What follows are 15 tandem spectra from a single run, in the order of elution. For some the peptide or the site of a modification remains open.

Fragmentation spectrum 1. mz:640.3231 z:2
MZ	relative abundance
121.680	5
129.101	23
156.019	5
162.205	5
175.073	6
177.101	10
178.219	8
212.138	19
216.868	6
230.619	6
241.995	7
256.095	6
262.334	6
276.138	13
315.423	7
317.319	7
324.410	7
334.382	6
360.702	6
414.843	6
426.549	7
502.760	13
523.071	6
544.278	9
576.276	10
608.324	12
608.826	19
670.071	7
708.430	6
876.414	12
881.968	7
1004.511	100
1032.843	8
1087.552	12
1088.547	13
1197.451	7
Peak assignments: 129.101 = y1-H2O, 212.138 = b2-CH4SO, 276.138 = b2, 502.760 = y8 2+, 544.278 = y9-CH4SO 2+, 576.276 = y9 2+, 608.324 = precursor-CH4SO 2+, 1004.511 = y8, 1087.552 = y9-CH4SO, 1088.547 = y9-CH4SO isotope
Peptide call: KM[+15.9949]PNTERPYK 0.60
Measured neutral mass: 1278.632 Da

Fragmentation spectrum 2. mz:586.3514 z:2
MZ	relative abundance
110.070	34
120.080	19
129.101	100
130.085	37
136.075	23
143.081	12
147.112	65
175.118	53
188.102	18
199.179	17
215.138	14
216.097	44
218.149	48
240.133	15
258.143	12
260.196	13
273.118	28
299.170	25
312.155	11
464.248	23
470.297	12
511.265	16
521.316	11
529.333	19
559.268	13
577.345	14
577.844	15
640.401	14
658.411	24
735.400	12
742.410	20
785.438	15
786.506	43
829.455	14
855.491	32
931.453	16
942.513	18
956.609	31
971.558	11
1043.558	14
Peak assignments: 129.101 = y1-H2O, 130.085 = y1-NH3, 147.112 = y1, 188.102 = a2, 216.097 = b2, 218.149 = y2, 273.118 = b3, 470.297 = y9-NH3 2+, 529.333 = y10 2+, 577.345 = precursor-H2O 2+, 577.844 = precursor-NH3 2+, 640.401 = y6-H2O, 658.411 = y6, 742.410 = b7, 786.506 = y7, 855.491 = b8, 956.609 = y9
Peptide call: NTGIKVELVAK 0.99
Mods: none
Precursor error: -7.7 ppm
Intensity explained: 58%
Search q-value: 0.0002
Protein match: DNA repair protein RadA (radA, A5FLR3)
Position in protein: 433-443
Species: Flavobacterium johnsoniae
Measured neutral mass: 1170.688 Da

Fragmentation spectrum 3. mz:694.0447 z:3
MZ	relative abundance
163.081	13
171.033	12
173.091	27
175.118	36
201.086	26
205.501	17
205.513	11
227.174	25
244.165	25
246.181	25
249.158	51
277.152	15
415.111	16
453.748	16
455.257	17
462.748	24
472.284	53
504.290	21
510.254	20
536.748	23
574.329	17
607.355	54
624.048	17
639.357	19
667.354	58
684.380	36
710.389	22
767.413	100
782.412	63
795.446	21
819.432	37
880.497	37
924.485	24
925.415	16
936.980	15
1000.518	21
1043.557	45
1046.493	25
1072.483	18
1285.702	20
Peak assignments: 175.118 = y1, 249.158 = int(IY-CO), 277.152 = int(IY), 453.748 = b7-H2O 2+, 455.257 = y4-NH3, 462.748 = b7 2+, 472.284 = y4, 504.290 = b4, 639.357 = a5, 667.354 = b5, 710.389 = y6, 767.413 = y7, 795.446 = b6, 880.497 = y8, 924.485 = b7, 1043.557 = y9
Peptide call: RFTVYKEIYIGHTPVTR 0.99
Mods: none
Precursor error: -6.9 ppm
Intensity explained: 49%
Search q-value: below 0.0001
Protein match: Metallophosphoesterase (Fjoh_0884, A5FLK9)
Position in protein: 176-192
Species: Flavobacterium johnsoniae
Measured neutral mass: 2079.112 Da

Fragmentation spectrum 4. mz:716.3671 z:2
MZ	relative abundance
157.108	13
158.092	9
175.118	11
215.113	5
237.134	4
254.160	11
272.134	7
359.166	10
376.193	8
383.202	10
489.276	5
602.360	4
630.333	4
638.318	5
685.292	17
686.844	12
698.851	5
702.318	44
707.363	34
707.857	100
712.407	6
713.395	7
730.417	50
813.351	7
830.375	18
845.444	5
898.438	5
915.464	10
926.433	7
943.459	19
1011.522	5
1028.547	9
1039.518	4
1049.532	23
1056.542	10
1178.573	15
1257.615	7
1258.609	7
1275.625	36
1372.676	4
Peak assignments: 157.108 = y1-H2O, 158.092 = y1-NH3, 175.118 = y1, 215.113 = y2-NH3, 237.134 = b2-NH3, 254.160 = b2, 272.134 = y3-NH3, 359.166 = y4-NH3, 376.193 = y4, 383.202 = b3, 489.276 = y5, 602.360 = y6, 638.318 = y12 2+, 685.292 = b6-NH3, 702.318 = b6, 707.363 = precursor-H2O 2+, 707.857 = precursor-NH3 2+, 712.407 = y7-H2O, 713.395 = y7-NH3, 730.417 = y7, 813.351 = b7-NH3, 830.375 = b7, 845.444 = y8, 915.464 = a8, 926.433 = b8-NH3, 943.459 = b8, 1028.547 = a9, 1039.518 = b9-NH3, 1049.532 = y10, 1056.542 = b9, 1178.573 = y11, 1257.615 = b12, 1258.609 = y12-NH3, 1275.625 = y12
Peptide call: RPEGFDQLISGGR 0.99
Mods: none
Precursor error: -4.9 ppm
Intensity explained: 94%
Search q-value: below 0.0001
Protein match: UDP-3-O-(3-hydroxymyristoyl) glucosamine N-acyltransferase (Fjoh_2900, A5FFV6)
Position in protein: 167-179
Species: Flavobacterium johnsoniae
Measured neutral mass: 1430.720 Da

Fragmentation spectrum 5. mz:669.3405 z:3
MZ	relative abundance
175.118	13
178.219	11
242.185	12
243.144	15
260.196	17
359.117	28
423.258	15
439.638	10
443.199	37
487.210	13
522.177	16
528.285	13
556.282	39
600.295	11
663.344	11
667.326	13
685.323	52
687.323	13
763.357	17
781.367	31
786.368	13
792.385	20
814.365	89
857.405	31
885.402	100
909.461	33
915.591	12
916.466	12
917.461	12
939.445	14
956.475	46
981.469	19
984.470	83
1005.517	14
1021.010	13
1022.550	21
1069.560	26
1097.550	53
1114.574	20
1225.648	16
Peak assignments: 242.185 = y2-H2O, 243.144 = int(KN), 260.196 = y2, 359.117 = int(NED), 423.258 = y3, 443.199 = b4, 487.210 = int(KNED), 522.177 = int(NEDY), 528.285 = a5, 556.282 = b5, 663.344 = precursor-H2O 3+, 667.326 = y5, 685.323 = b6, 763.357 = y6-H2O, 781.367 = y6, 786.368 = a7, 792.385 = b14 2+, 814.365 = b7, 857.405 = a8, 885.402 = b8, 909.461 = y7, 956.475 = a9, 984.470 = b9, 1005.517 = y8-NH3, 1022.550 = y8, 1069.560 = a10, 1097.550 = b10, 1225.648 = b11
Peptide call: RDGNLEEAVLKNEDYIK 0.99
Mods: none
Precursor error: -6.0 ppm
Intensity explained: 85%
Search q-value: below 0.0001
Protein match: Isoleucine--tRNA ligase (ileS, A5FM29)
Position in protein: 1084-1100
Species: Flavobacterium johnsoniae
Measured neutral mass: 2005.000 Da

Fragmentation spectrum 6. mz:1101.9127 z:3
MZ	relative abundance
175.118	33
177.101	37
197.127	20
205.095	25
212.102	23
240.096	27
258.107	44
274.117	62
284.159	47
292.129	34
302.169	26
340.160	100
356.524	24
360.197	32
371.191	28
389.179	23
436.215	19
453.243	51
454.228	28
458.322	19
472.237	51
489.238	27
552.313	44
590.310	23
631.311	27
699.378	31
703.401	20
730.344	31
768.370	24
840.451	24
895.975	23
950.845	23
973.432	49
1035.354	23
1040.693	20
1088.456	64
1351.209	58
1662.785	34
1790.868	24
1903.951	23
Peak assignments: 258.107 = b3-H2O, 284.159 = int(SIT-H2O), 302.169 = int(SIT), 340.160 = int(PNQ), 371.191 = b4-H2O, 453.243 = int(IPNQ), 472.237 = b5-H2O, 552.313 = int(PNQIV), 590.310 = y5, 699.378 = int(PNQIVF), 703.401 = y6, 840.451 = y7, 1351.209 = y23 2+, 1662.785 = y14, 1790.868 = y15, 1903.951 = y16
Peptide call: TSSITIPNQIVFVIKDEDATKYHLDNTLK 0.90
Mods: none
Precursor error: -7.1 ppm
Intensity explained: 47%
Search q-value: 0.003
Protein match: Nucleotidyl transferase (Fjoh_0349, A5FN27)
Position in protein: 42-70
Species: Flavobacterium johnsoniae
Measured neutral mass: 3302.716 Da

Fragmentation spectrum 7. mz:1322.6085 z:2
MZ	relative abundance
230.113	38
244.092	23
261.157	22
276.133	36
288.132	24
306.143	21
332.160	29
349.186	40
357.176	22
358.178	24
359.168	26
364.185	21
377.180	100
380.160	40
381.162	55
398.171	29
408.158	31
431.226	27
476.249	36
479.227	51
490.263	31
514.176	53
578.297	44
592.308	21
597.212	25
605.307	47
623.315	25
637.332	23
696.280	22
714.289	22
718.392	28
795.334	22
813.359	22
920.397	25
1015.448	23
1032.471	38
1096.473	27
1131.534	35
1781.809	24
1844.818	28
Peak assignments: 261.157 = b2, 479.227 = y4, 490.263 = b5, 578.297 = y5, 637.332 = b6, 718.392 = b7-H2O, 1032.471 = y9-CH4SO, 1096.473 = y9, 1844.818 = y17-CH4SO
Peptide call: IFTGAFVPDDADTVVM[+15.9949]QENVM[+15.9949]ANK 0.90
Mods: oxidation on M16 and oxidation on M21
Precursor error: -6.5 ppm
Intensity explained: 23%
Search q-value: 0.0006
Protein match: Molybdopterin molybdenumtransferase (Fjoh_4644, A5FAX6)
Position in protein: 88-111
Species: Flavobacterium johnsoniae
Measured neutral mass: 2643.202 Da

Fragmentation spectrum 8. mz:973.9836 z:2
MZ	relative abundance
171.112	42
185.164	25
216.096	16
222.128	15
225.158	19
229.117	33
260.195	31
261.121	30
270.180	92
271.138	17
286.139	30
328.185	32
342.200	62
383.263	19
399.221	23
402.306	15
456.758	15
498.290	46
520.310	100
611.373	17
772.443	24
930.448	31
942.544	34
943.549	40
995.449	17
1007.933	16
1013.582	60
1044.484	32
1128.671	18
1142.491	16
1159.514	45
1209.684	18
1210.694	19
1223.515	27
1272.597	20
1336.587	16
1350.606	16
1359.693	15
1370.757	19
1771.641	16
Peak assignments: 171.112 = b2, 260.195 = y2, 270.180 = b3, 328.185 = int(VID), 342.200 = int(IDL), 383.263 = b4, 498.290 = b5, 611.373 = b6, 930.448 = y10-CH4SO, 1044.484 = y11-CH4SO, 1159.514 = y12-CH4SO, 1223.515 = y12, 1272.597 = y13-CH4SO, 1336.587 = y13
Peptide call: GLVIDLIDNGGGSM[+15.9949]EEAIK 0.90
Mods: oxidation on M14
Precursor error: -7.2 ppm
Intensity explained: 43%
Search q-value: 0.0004
Protein match: C-terminal processing peptidase (Fjoh_2561, A5FGS8)
Position in protein: 386-404
Species: Flavobacterium johnsoniae
Measured neutral mass: 1945.953 Da
Further peaks fit a co-eluting peptide: ASGMTQDQLAGILFHSLR, 2+, precursor 973.00. Ions: 216.096 = b3, 772.443 = y6, 942.544 = y8, 1013.582 = y9

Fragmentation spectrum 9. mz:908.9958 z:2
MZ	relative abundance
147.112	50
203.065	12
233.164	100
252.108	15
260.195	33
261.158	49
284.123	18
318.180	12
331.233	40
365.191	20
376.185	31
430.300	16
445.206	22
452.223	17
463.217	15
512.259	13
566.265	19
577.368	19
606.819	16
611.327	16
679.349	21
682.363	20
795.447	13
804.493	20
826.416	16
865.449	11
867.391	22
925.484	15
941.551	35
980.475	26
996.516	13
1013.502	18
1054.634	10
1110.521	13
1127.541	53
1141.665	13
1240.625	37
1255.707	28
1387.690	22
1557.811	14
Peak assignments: 147.112 = y1, 203.065 = int(DS), 233.164 = a2, 252.108 = int(HN), 260.195 = y2, 261.158 = b2, 318.180 = int(FVA), 331.233 = y3, 365.191 = int(LHN), 376.185 = b3, 430.300 = y4, 445.206 = b4-H2O, 452.223 = int(NSLH), 463.217 = b4, 512.259 = int(HNIF), 577.368 = y5, 804.493 = y7, 941.551 = y8, 1013.502 = b9, 1054.634 = y9, 1110.521 = b10-NH3, 1127.541 = b10, 1141.665 = y10, 1240.625 = b11, 1255.707 = y11, 1387.690 = b12, 1557.811 = b14
Peptide call: FLDSVNSLHNIFVAIK 0.99
Mods: none
Precursor error: -6.2 ppm
Intensity explained: 76%
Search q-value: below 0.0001
Protein match: DUF3050 domain-containing protein (Fjoh_1289, A5FKE4)
Position in protein: 117-132
Species: Flavobacterium johnsoniae
Measured neutral mass: 1815.977 Da

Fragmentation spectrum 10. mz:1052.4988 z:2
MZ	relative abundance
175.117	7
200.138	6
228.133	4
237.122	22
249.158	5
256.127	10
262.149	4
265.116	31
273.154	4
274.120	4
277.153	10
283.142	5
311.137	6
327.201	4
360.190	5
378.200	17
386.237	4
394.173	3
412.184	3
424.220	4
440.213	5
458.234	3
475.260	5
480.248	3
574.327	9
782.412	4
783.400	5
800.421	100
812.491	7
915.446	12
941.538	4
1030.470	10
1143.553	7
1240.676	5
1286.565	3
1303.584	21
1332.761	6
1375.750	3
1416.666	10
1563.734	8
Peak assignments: 175.117 = y1, 237.122 = a2, 249.158 = int(YL-CO), 262.149 = y2, 265.116 = b2, 274.120 = int(IC[+57.0215]), 277.153 = int(YL), 283.142 = int(YF-CO), 311.137 = int(YF), 360.190 = b3-H2O, 378.200 = b3, 424.220 = int(LYF), 440.213 = int(YLY), 475.260 = y4, 574.327 = y5, 782.412 = y7-H2O, 783.400 = b6-H2O, 800.421 = y7, 915.446 = y8, 1030.470 = y9, 1143.553 = y10, 1286.565 = b10-H2O, 1303.584 = y11, 1416.666 = y12, 1563.734 = y13
Peptide call: TYLYFIC[+57.0215]IDDPEVNVSR 0.99
Mods: carbamidomethylation on C7
Precursor error: -7.2 ppm
Intensity explained: 82%
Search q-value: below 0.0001
Protein match: Zeta toxin domain-containing protein (Fjoh_4476, A5FBE6)
Position in protein: 150-166
Species: Flavobacterium johnsoniae
Measured neutral mass: 2102.983 Da

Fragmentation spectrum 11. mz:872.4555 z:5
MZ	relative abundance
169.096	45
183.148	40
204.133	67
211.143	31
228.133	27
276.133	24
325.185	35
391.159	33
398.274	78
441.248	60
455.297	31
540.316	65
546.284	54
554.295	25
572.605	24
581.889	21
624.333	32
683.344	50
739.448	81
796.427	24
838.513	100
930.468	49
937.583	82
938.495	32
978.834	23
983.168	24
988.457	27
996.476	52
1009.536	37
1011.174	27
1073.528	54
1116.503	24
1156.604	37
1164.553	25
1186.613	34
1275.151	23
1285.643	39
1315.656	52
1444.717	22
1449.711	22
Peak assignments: 183.148 = int(PI-CO), 204.133 = y2, 211.143 = int(PI), 228.133 = int(NI), 276.133 = int(FQ), 391.159 = int(FQD), 398.274 = b4, 441.248 = int(VPPF), 540.316 = int(PPFVV), 546.284 = y6, 683.344 = y7, 739.448 = b7, 796.427 = y8, 838.513 = b8, 937.583 = b9, 978.834 = y26 3+, 1011.174 = y27 3+, 1073.528 = y10, 1186.613 = y11, 1315.656 = y12
Peptide call: KLGVPPFVVFQDPSLEDM[+15.9949]ALKYPITLQELYNIHGVGEGK 0.90
Mods: oxidation on M18
Precursor error: -6.8 ppm
Intensity explained: 62%
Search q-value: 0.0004
Protein match: DNA helicase RecQ (Fjoh_0281, A5FNA4)
Position in protein: 554-592
Species: Flavobacterium johnsoniae
Measured neutral mass: 4357.241 Da

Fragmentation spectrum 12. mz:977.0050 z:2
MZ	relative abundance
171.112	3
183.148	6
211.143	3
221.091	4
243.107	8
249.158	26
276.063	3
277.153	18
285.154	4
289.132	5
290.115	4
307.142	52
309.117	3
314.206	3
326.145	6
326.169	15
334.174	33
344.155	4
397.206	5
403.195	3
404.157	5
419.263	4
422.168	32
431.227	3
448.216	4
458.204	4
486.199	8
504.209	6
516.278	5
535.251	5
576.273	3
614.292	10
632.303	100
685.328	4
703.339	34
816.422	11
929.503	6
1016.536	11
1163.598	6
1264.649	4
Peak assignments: 171.112 = int(GL), 183.148 = int(PI-CO), 211.143 = int(PI), 221.091 = int(YG), 243.107 = int(NQ), 249.158 = a2, 276.063 = int(DC[+57.0215]), 277.153 = b2, 285.154 = int(GLN), 289.132 = y2-H2O, 290.115 = y2-NH3, 307.142 = y2, 314.206 = int(SLL), 326.145 = int(NQT-H2O), 326.169 = int(PID), 334.174 = b3, 344.155 = int(NQT), 397.206 = int(APID), 404.157 = y3-H2O, 422.168 = y3, 448.216 = int(YGLN), 486.199 = int(PIDC[+57.0215]), 535.251 = y4, 614.292 = y5-H2O, 632.303 = y5, 685.328 = y6-H2O, 703.339 = y6, 816.422 = y7, 929.503 = y8, 1016.536 = y9, 1163.598 = y10, 1264.649 = y11
Peptide call: IYGLNQTFSLLAPIDC[+57.0215]K 0.99
Mods: carbamidomethylation on C16
Precursor error: -6.3 ppm
Intensity explained: 93%
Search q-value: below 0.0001
Protein match: Glycine cleavage H-protein (Fjoh_4452, A5FBF7)
Position in protein: 60-76
Species: Flavobacterium johnsoniae
Measured neutral mass: 1951.995 Da

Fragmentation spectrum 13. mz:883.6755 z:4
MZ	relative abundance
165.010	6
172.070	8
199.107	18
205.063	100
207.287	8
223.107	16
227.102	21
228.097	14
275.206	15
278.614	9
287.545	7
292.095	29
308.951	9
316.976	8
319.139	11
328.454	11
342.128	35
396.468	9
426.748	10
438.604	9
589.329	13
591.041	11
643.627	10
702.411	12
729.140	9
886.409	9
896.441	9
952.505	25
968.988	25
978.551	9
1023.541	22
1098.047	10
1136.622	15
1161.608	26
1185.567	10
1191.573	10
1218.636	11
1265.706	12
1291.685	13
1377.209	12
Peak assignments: 172.070 = int(GN), 199.107 = int(PE-CO), 205.063 = b2, 227.102 = int(PE), 228.097 = b3-CH4SO, 275.206 = y2, 292.095 = b3, 319.139 = int(FGN), 342.128 = int(PED), 589.329 = y5, 702.411 = y6, 952.505 = y8, 968.988 = y17 2+, 1023.541 = y9, 1136.622 = y10
Peptide call: M[+15.9949]GSPEDFGNFITAVIHEGSFDKLASYIDQAKK 0.90
Mods: oxidation on M1
Precursor error: -8.5 ppm
Intensity explained: 58%
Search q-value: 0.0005
Protein match: L-glutamate gamma-semialdehyde dehydrogenase (Fjoh_1753, A5FJ30)
Position in protein: 356-387
Species: Flavobacterium johnsoniae
Measured neutral mass: 3530.673 Da

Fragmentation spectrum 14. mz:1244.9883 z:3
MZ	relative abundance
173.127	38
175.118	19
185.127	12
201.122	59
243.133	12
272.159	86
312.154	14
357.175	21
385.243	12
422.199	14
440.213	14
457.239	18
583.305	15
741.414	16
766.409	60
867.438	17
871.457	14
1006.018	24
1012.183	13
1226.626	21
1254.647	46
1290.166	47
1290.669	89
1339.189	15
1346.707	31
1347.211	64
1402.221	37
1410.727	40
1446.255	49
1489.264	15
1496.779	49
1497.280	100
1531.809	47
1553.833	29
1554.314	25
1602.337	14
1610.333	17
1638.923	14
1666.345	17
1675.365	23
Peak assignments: 173.127 = a2, 175.118 = y1, 185.127 = int(IA), 201.122 = b2, 243.133 = int(IE), 272.159 = b3, 357.175 = int(IEN), 385.243 = b4, 741.414 = b7, 766.409 = y14 2+, 867.438 = y16 2+, 1254.647 = y23 2+, 1290.166 = y24 2+, 1290.669 = y24 2+ isotope, 1346.707 = y25 2+, 1347.211 = y25 2+ isotope, 1402.221 = y26-NH3 2+, 1410.727 = y26 2+, 1446.255 = y27 2+, 1496.779 = y28 2+, 1497.280 = y28 2+ isotope, 1531.809 = y14, 1610.333 = y30 2+, 1666.345 = y31-NH3 2+
Peptide call: SIAIENLTAQLAGTNIIYISDISGLNAETTSNLRR 0.90
Mods: none
Precursor error: -7.0 ppm
Intensity explained: 78%
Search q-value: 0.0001
Protein match: Large ribosomal subunit protein uL10 (rplJ, A5FIJ1)
Position in protein: 7-41
Species: Flavobacterium johnsoniae
Measured neutral mass: 3731.943 Da

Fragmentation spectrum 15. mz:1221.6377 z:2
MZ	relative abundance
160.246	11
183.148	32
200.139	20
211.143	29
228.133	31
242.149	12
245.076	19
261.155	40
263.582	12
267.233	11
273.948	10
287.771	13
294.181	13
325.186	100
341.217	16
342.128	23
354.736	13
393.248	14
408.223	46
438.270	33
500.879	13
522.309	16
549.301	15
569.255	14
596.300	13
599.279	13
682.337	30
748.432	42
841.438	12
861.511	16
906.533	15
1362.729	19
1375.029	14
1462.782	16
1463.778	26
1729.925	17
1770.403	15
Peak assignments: 245.076 = b2, 261.155 = y2, 325.186 = int(PLN), 341.217 = int(LNI), 342.128 = b3, 408.223 = y3, 438.270 = int(PLNI), 569.255 = b5, 682.337 = b6, 748.432 = y6, 861.511 = y7, 1462.782 = y13, 1463.778 = y13 isotope
Peptide call: DEPLNIQGITSENGLINIIFNK 0.90
Mods: none
Precursor error: -7.9 ppm
Intensity explained: 53%
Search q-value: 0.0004
Protein match: AsmA family protein (Fjoh_1716, A5FJ68)
Position in protein: 103-124
Species: Flavobacterium johnsoniae
Measured neutral mass: 2441.261 Da

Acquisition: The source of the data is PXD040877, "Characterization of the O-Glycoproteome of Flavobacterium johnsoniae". The analysed material came from Flavobacterium johnsoniae UW101. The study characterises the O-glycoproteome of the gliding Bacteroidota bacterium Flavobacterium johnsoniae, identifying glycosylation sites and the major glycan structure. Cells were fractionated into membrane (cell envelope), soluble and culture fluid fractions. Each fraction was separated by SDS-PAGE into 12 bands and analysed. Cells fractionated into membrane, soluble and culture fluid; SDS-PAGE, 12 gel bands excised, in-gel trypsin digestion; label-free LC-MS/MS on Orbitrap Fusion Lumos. Conditions of this sample: strain: UW101; material: soluble fraction; extract: SDS-PAGE gel bands, trypsin digest. Cleaved with trypsin. Acquisition was done on Orbitrap Fusion Lumos.